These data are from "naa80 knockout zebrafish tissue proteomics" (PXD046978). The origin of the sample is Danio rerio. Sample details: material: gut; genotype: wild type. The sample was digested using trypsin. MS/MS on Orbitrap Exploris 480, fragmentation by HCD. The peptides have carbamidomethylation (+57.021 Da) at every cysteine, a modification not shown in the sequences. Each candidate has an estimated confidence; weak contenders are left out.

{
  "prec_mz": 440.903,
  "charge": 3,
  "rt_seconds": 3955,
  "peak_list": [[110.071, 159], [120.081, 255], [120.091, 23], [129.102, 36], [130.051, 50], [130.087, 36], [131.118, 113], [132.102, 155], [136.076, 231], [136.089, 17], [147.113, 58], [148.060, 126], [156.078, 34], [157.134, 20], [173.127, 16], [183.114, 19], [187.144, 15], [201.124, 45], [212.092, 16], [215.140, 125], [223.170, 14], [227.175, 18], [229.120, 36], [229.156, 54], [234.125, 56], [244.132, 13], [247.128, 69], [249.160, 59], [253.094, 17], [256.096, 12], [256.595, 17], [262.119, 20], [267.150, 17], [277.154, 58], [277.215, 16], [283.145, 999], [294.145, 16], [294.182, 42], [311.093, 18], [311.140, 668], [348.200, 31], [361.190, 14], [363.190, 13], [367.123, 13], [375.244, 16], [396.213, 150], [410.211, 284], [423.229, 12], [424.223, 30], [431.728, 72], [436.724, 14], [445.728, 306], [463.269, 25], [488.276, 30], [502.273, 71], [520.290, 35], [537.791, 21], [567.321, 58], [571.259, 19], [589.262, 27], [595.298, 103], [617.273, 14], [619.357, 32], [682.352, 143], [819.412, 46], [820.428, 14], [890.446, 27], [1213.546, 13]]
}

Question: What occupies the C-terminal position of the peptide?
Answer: L/I = leucine or isoleucine.

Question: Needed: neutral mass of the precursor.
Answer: Evaluating 3 × (m/z − 1.00728) gives 1319.687 Da.

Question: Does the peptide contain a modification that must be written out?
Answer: No, nothing to report.

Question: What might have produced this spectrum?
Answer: VRVPDDHAIADL
Certainty: 0.99

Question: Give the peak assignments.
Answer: 110.07 -> imm. H, 120.08 -> b2-17(2+), 132.10 -> y1, 229.12 -> y2-18, 247.13 -> y2, 410.21 -> b7(2+), 436.72 -> b8-18(2+), 445.73 -> b8(2+), 502.27 -> b9(2+), 537.79 -> b10(2+), 567.32 -> b5, 595.30 -> b11(2+), 682.35 -> b6, 819.41 -> b7, 890.45 -> b8

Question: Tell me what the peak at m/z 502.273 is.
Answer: The identity of the m/z 502.273 peak is b9(2+): the first 9 residues (VRVPDDHAI), charge 2+.

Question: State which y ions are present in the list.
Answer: y1 and y2.

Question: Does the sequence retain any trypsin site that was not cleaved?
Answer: Missed after R2; count 1.